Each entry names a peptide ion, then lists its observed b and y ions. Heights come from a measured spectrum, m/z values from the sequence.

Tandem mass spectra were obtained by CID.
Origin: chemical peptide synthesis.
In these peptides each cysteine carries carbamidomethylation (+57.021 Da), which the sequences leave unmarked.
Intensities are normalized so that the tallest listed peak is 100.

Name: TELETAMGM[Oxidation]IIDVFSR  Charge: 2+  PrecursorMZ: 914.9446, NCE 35
262.151 , 4 (y(2))
344.182 , 8 (b(3))
409.219 , 49 (y(3))
473.224 , 8 (b(4))
508.288 , 28 (y(4))
527.273 , 1 (y(9)^2)
574.272 , 5 (b(5))
592.794 , 2 (y(10)^2)
623.315 , 100 (y(5))
628.312 , 6 (y(11)^2)
645.309 , 13 (b(6))
678.836 , 3 (y(12)^2)
736.399 , 91 (y(6))
743.357 , 8 (y(13)^2)
776.349 , 3 (b(7))
799.899 , 50 (y(14)^2)
833.371 , 5 (b(8))
849.483 , 85 (y(7))
864.421 , 5 (y(15)^2)
980.406 , 42 (b(9))
996.518 , 1 (y(8))
1053.540 , 1 (y(9))
1093.490 , 38 (b(10))
1184.580 , 77 (y(10))
1206.574 , 47 (b(11))
1255.617 , 41 (y(11))
1321.601 , 15 (b(12))
1356.665 , 50 (y(12))
1420.670 , 29 (b(13))
1485.708 , 12 (y(13))
1567.738 , 8 (b(14))
1598.792 , 3 (y(14))
1654.770 , 4 (b(15))
1727.834 , 1 (y(15))

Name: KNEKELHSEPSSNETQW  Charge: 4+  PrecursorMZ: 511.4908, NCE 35
167.432 , 1 (b(4)^3)
205.097 , 100 (y(1))
210.447 , 1 (b(5)^3)
243.145 , 1 (b(2))
250.645 , 1 (b(4)^2)
315.166 , 6 (b(5)^2)
333.156 , 12 (y(2))
365.852 , 6 (b(9)^3)
371.708 , 1 (b(6)^2)
372.188 , 1 (b(3))
398.203 , 3 (b(10)^3)
427.214 , 30 (b(11)^3)
434.203 , 10 (y(3))
440.238 , 4 (b(7)^2)
456.225 , 28 (b(12)^3)
483.754 , 2 (b(8)^2)
494.239 , 47 (b(13)^3)
500.283 , 8 (b(4))
537.253 , 45 (b(14)^3)
548.275 , 18 (b(9)^2)
563.246 , 7 (y(4))
570.936 , 48 (b(15)^3)
600.939 , 1 (y(15)^3)
629.325 , 1 (b(5))
640.318 , 17 (b(11)^2)
651.273 , 1 (y(11)^2)
677.289 , 11 (y(5))
683.833 , 21 (b(12)^2)
707.815 , 1 (y(12)^2)
740.855 , 12 (b(13)^2)
764.321 , 6 (y(6))
772.337 , 1 (y(13)^2)
805.376 , 36 (b(14)^2)
836.384 , 1 (y(14)^2)
851.353 , 1 (y(7))
855.900 , 10 (b(15)^2)
879.468 , 1 (b(7))
919.929 , 1 (b(16)^2)
948.406 , 1 (y(8))
1095.543 , 1 (b(9))

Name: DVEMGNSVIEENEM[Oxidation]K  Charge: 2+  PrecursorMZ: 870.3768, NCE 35
294.148 , 3 (y(2))
344.145 , 12 (b(3))
423.191 , 4 (y(3))
475.186 , 7 (b(4))
504.239 , 3 (y(8)^2)
532.207 , 5 (b(5))
537.234 , 29 (y(4))
604.777 , 1 (y(10)^2)
633.288 , 2 (y(11)^2)
646.250 , 11 (b(6))
666.276 , 37 (y(5))
698.808 , 40 (y(12)^2)
733.282 , 18 (b(7))
763.329 , 47 (y(13)^2)
795.319 , 100 (y(6))
812.863 , 6 (y(14)^2)
832.351 , 20 (b(8))
908.403 , 86 (y(7))
945.435 , 33 (b(9))
1007.471 , 29 (y(8))
1074.477 , 24 (b(10))
1094.503 , 36 (y(9))
1203.520 , 27 (b(11))
1208.546 , 14 (y(10))
1265.568 , 50 (y(11))
1317.563 , 7 (b(12))
1396.608 , 14 (y(12))
1446.605 , 11 (b(13))
1525.651 , 2 (y(13))
1593.641 , 10 (b(14))

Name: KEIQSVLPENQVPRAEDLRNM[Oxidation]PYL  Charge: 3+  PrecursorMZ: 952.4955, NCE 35
295.165 , 1 (y(2))
343.198 , 1 (b(6)^2)
371.229 , 6 (b(3))
392.218 , 2 (y(3))
448.266 , 1 (b(8)^2)
499.287 , 3 (b(4))
519.258 , 1 (y(8)^2)
539.253 , 3 (y(4))
586.320 , 2 (b(5))
619.298 , 1 (y(10)^2)
633.838 , 1 (b(11)^2)
653.296 , 1 (y(5))
683.372 , 1 (b(12)^2)
685.388 , 13 (b(6))
697.348 , 1 (y(11)^2)
745.875 , 5 (y(12)^2)
795.409 , 4 (y(13)^2)
798.472 , 23 (b(7))
809.397 , 1 (y(6))
845.468 , 1 (b(15)^2)
859.438 , 12 (y(14)^2)
895.525 , 7 (b(8))
909.989 , 5 (b(16)^2)
916.460 , 21 (y(15)^2)
922.482 , 53 (y(7))
967.503 , 48 (b(17)^2)
980.981 , 2 (y(16)^2)
1024.567 , 6 (b(9))
1029.507 , 100 (y(17)^2)
1037.508 , 3 (y(8))
1086.049 , 82 (y(18)^2)
1102.095 , 2 (b(19)^2)
1135.583 , 29 (y(19)^2)
1138.610 , 5 (b(10))
1166.551 , 1 (y(9))
1179.099 , 53 (y(20)^2)
1232.634 , 3 (b(21)^2)
1237.588 , 9 (y(10))
1243.129 , 12 (y(21)^2)
1266.669 , 1 (b(11))
1281.161 , 1 (b(22)^2)
1299.671 , 37 (y(22)^2)
1362.692 , 1 (b(23)^2)
1364.192 , 21 (y(23)^2)
1365.737 , 10 (b(12))
1393.689 , 1 (y(11))
1462.790 , 1 (b(13))
1490.742 , 1 (y(12))
1589.810 , 1 (y(13))
1618.891 , 1 (b(14))
1818.971 , 1 (b(16))
1933.998 , 1 (b(17))

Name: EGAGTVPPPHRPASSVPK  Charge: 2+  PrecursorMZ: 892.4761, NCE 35
258.108 , 1 (b(3))
315.130 , 4 (b(4))
343.234 , 4 (y(3))
416.178 , 6 (b(5))
430.266 , 8 (y(4))
472.235 , 1 (b(10)^2)
515.246 , 10 (b(6))
517.298 , 6 (y(5))
538.304 , 9 (y(10)^2)
550.286 , 3 (b(11)^2)
586.830 , 11 (y(11)^2)
588.335 , 5 (y(6))
598.812 , 4 (b(12)^2)
612.299 , 8 (b(7))
634.331 , 3 (b(13)^2)
677.847 , 1 (b(14)^2)
685.388 , 33 (y(7))
709.352 , 4 (b(8))
735.415 , 8 (y(14)^2)
799.444 , 2 (y(16)^2)
806.404 , 6 (b(9))
819.423 , 8 (b(17)^2)
841.489 , 18 (y(8))
943.463 , 6 (b(10))
978.548 , 2 (y(9))
1075.601 , 10 (y(10))
1099.564 , 12 (b(11))
1172.653 , 18 (y(11))
1196.617 , 1 (b(12))
1267.654 , 2 (b(13))
1269.706 , 100 (y(12))
1354.686 , 3 (b(14))
1368.775 , 1 (y(13))
1469.822 , 1 (y(14))
1526.844 , 1 (y(15))
1540.787 , 11 (b(16))
1597.881 , 1 (y(16))

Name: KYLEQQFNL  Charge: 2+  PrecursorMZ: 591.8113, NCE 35
246.145 , 30 (y(2))
292.166 , 6 (b(2))
393.213 , 25 (y(3))
395.708 , 2 (b(6)^2)
405.250 , 36 (b(3))
469.243 , 14 (b(7)^2)
521.272 , 33 (y(4))
526.264 , 100 (b(8)^2)
534.292 , 70 (b(4))
649.330 , 37 (y(5))
662.351 , 57 (b(5))
778.373 , 27 (y(6))
790.409 , 65 (b(6))
891.457 , 11 (y(7))
937.478 , 87 (b(7))
1051.521 , 22 (b(8))
1054.520 , 1 (y(8))

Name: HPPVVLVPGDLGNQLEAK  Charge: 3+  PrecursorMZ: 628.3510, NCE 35
216.124 , 1 (b(4)^2)
218.150 , 6 (y(2))
230.642 , 1 (y(4)^2)
235.119 , 1 (b(2))
265.658 , 1 (b(5)^2)
322.200 , 6 (b(6)^2)
347.193 , 8 (y(3))
371.734 , 14 (b(7)^2)
380.203 , 1 (y(7)^2)
420.261 , 2 (b(8)^2)
431.240 , 1 (b(4))
436.745 , 2 (y(8)^2)
460.277 , 5 (y(4))
494.259 , 1 (y(9)^2)
506.285 , 7 (b(10)^2)
522.770 , 1 (y(10)^2)
530.309 , 6 (b(5))
562.827 , 33 (b(11)^2)
571.296 , 100 (y(11)^2)
588.335 , 4 (y(5))
591.338 , 9 (b(12)^2)
620.830 , 2 (y(12)^2)
643.393 , 15 (b(6))
648.359 , 1 (b(13)^2)
677.372 , 1 (y(13)^2)
702.378 , 6 (y(6))
712.388 , 7 (b(14)^2)
726.906 , 1 (y(14)^2)
742.461 , 74 (b(7))
759.400 , 25 (y(7))
768.930 , 20 (b(15)^2)
776.441 , 1 (y(15)^2)
833.452 , 35 (b(16)^2)
868.970 , 12 (b(17)^2)
872.484 , 4 (y(8))
873.493 , 3 (y(17)^2)
896.535 , 1 (b(9))
987.511 , 1 (y(9))
1011.562 , 6 (b(10))
1044.532 , 2 (y(10))
1124.646 , 1 (b(11))
1141.585 , 12 (y(11))
1181.668 , 1 (b(12))
1240.653 , 1 (y(12))
1295.711 , 1 (b(13))
1423.769 , 1 (b(14))

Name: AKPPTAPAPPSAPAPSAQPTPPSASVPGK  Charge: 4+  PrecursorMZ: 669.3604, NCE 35
200.139 , 2 (b(2))
204.134 , 1 (y(2))
244.147 , 1 (y(5)^2)
248.150 , 1 (b(5)^2)
297.192 , 1 (b(3))
301.187 , 7 (y(3))
323.182 , 1 (y(7)^2)
332.195 , 1 (b(7)^2)
371.708 , 3 (y(8)^2)
394.245 , 1 (b(4))
400.255 , 1 (y(4))
416.240 , 2 (b(9)^2)
420.235 , 100 (y(9)^2)
487.287 , 1 (y(5))
495.293 , 1 (b(5))
508.282 , 4 (b(11)^2)
519.285 , 30 (y(11)^2)
543.801 , 14 (b(12)^2)
558.325 , 2 (y(6))
566.330 , 2 (b(6))
583.314 , 4 (y(12)^2)
592.327 , 5 (b(13)^2)
618.833 , 2 (y(13)^2)
627.846 , 18 (b(14)^2)
645.357 , 6 (y(7))
662.349 , 3 (y(14)^2)
663.382 , 3 (b(7))
710.875 , 6 (y(15)^2)
719.888 , 6 (b(16)^2)
734.420 , 8 (b(8))
742.409 , 7 (y(8))
746.394 , 5 (y(16)^2)
755.407 , 9 (b(17)^2)
794.920 , 4 (y(17)^2)
819.436 , 58 (b(18)^2)
830.439 , 3 (y(18)^2)
831.472 , 3 (b(9))
839.462 , 44 (y(9))
868.466 , 1 (y(28)^3)
873.955 , 1 (y(19)^2)
918.486 , 92 (b(20)^2)
922.481 , 1 (y(20)^2)
928.525 , 1 (b(10))
940.510 , 3 (y(10))
967.013 , 1 (b(21)^2)
971.007 , 1 (y(21)^2)
1006.526 , 1 (y(22)^2)
1015.539 , 3 (b(22)^2)
1015.557 , 3 (b(11))
1037.563 , 6 (y(11))
1055.052 , 1 (y(23)^2)
1086.594 , 9 (b(12))
1094.573 , 1 (b(24)^2)
1138.089 , 1 (b(25)^2)
1165.621 , 1 (y(12))
1183.647 , 1 (b(13))
1254.684 , 1 (b(14))
1302.195 , 1 (y(28)^2)
1438.769 , 1 (b(16))
1509.806 , 1 (b(17))

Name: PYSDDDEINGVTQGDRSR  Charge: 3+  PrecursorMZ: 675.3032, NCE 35
209.630 , 1 (y(3)^2)
261.123 , 5 (b(2))
262.151 , 1 (y(2))
267.143 , 1 (y(4)^2)
348.155 , 1 (b(3))
359.683 , 1 (y(6)^2)
410.207 , 1 (y(7)^2)
418.252 , 2 (y(3))
463.182 , 3 (b(4))
488.252 , 2 (y(9)^2)
533.279 , 1 (y(4))
578.209 , 3 (b(5))
590.300 , 1 (y(5))
601.815 , 6 (y(11)^2)
666.337 , 25 (y(12)^2)
693.236 , 2 (b(6))
718.359 , 1 (y(6))
723.850 , 11 (y(13)^2)
781.364 , 17 (y(14)^2)
819.407 , 1 (y(7))
822.279 , 1 (b(7))
838.877 , 11 (y(15)^2)
882.393 , 100 (y(16)^2)
918.475 , 1 (y(8))
925.395 , 1 (b(17)^2)
975.497 , 1 (y(9))
1049.406 , 1 (b(9))
1089.540 , 1 (y(10))
1106.427 , 1 (b(10))
1202.624 , 1 (y(11))
1491.623 , 1 (b(14))
1606.650 , 1 (b(15))

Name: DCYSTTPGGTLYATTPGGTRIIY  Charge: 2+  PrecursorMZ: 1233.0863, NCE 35
408.249 , 1 (y(3))
439.128 , 2 (b(3))
526.160 , 2 (b(4))
564.350 , 3 (y(4))
575.317 , 1 (y(11)^2)
627.208 , 1 (b(5))
665.398 , 2 (y(5))
713.390 , 1 (y(13)^2)
722.420 , 2 (y(6))
728.256 , 8 (b(6))
779.441 , 3 (y(7))
792.425 , 1 (y(15)^2)
825.308 , 1 (b(7))
876.494 , 100 (y(8))
882.330 , 1 (b(8))
939.351 , 1 (b(9))
970.510 , 2 (y(19)^2)
977.541 , 28 (y(9))
1029.465 , 2 (b(20)^2)
1040.399 , 2 (b(10))
1078.589 , 21 (y(10))
1086.007 , 1 (b(21)^2)
1149.626 , 26 (y(11))
1153.483 , 4 (b(11))
1312.690 , 13 (y(12))
1316.546 , 6 (b(12))
1387.583 , 4 (b(13))
1425.774 , 6 (y(13))
1488.631 , 4 (b(14))
1526.821 , 2 (y(14))
1583.843 , 2 (y(15))
1589.679 , 10 (b(15))
1640.864 , 2 (y(16))
1686.732 , 1 (b(16))
1737.917 , 33 (y(17))
1743.753 , 1 (b(17))
1800.775 , 1 (b(18))
1838.965 , 3 (y(18))
1901.822 , 1 (b(19))
1940.012 , 1 (y(19))

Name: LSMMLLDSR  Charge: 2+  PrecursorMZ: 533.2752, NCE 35
175.119 , 2 (y(1))
201.123 , 16 (b(2))
262.151 , 37 (y(2))
302.177 , 1 (y(5)^2)
332.164 , 15 (b(3))
367.697 , 1 (y(6)^2)
377.178 , 59 (y(3))
433.217 , 53 (y(7)^2)
463.204 , 25 (b(4))
476.733 , 2 (y(8)^2)
490.262 , 100 (y(4))
576.288 , 39 (b(5))
603.346 , 84 (y(5))
689.372 , 29 (b(6))
734.387 , 58 (y(6))
804.399 , 22 (b(7))
865.427 , 64 (y(7))
891.431 , 2 (b(8))
952.459 , 15 (y(8))

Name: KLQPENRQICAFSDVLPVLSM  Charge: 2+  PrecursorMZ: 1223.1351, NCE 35
350.174 , 1 (y(3))
370.245 , 3 (b(3))
449.243 , 1 (y(4))
467.298 , 1 (b(4))
546.296 , 51 (y(5))
596.340 , 3 (b(5))
634.332 , 2 (b(10)^2)
659.380 , 15 (y(6))
669.851 , 2 (b(11)^2)
710.383 , 4 (b(6))
743.385 , 6 (b(12)^2)
758.448 , 4 (y(7))
786.901 , 3 (b(13)^2)
844.415 , 21 (b(14)^2)
866.484 , 8 (b(7))
868.447 , 1 (y(15)^2)
873.475 , 1 (y(8))
893.949 , 22 (b(15)^2)
925.469 , 1 (y(16)^2)
950.491 , 66 (b(16)^2)
960.507 , 5 (y(9))
994.543 , 10 (b(8))
999.017 , 27 (b(17)^2)
1038.516 , 5 (y(18)^2)
1048.552 , 50 (b(18)^2)
1102.546 , 7 (y(19)^2)
1105.094 , 100 (b(19)^2)
1107.575 , 34 (y(10))
1107.627 , 34 (b(9))
1148.609 , 54 (b(20)^2)
1178.613 , 9 (y(11))